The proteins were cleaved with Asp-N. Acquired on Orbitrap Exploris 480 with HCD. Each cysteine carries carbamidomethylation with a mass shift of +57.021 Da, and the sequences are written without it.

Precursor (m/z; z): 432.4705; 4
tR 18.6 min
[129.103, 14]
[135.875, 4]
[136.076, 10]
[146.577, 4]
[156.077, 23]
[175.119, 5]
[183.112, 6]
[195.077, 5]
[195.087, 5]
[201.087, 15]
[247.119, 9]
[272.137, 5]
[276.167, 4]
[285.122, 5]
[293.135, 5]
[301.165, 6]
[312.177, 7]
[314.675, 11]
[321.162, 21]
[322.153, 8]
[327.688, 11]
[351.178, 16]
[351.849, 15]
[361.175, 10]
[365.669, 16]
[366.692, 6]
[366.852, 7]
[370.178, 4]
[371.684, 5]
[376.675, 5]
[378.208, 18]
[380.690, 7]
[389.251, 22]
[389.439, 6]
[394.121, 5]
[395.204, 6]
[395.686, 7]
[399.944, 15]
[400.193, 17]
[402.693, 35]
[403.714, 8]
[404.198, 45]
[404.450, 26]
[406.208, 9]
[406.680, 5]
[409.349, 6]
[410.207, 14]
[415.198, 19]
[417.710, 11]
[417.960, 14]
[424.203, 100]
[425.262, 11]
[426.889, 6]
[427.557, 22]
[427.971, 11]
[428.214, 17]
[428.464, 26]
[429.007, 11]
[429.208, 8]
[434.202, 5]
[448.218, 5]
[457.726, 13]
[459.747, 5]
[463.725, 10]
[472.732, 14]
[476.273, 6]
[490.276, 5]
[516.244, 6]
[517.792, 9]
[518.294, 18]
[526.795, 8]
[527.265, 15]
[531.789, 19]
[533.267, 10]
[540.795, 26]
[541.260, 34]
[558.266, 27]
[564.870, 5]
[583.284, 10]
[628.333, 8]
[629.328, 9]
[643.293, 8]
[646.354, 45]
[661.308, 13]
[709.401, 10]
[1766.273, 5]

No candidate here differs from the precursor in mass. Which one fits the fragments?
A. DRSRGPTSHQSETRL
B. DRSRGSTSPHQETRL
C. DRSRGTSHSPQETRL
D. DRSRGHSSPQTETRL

Result: B, DRSRGSTSPHQETRL. How many b and y ions does each candidate match? 4 for A, 9 for B, 7 for C and 4 for D.

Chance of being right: 99%
Interpreted peaks: y3 at 389.251, y4 at 518.294, y5 at 646.354, y14⁴⁺ at 403.714, b2 at 272.137, b7²⁺ at 380.690, b8²⁺ at 424.203, b9²⁺ at 472.732, b10²⁺ at 541.260, b10³⁺ at 361.175, y5-NH3 at 629.328, y5-H2O²⁺ at 314.675, b6-H2O²⁺ at 321.162, b7-H2O²⁺ at 371.684, b8-H2O²⁺ at 415.198, b9-H2O²⁺ at 463.725, b12-NH3²⁺ at 661.308, precursor-H2O⁴⁺ at 427.971, precursor-NH3⁴⁺ at 428.214, int. SRG at 301.165, int. SPH at 322.153, precursor-NH3⁴⁺ iso1 at 428.464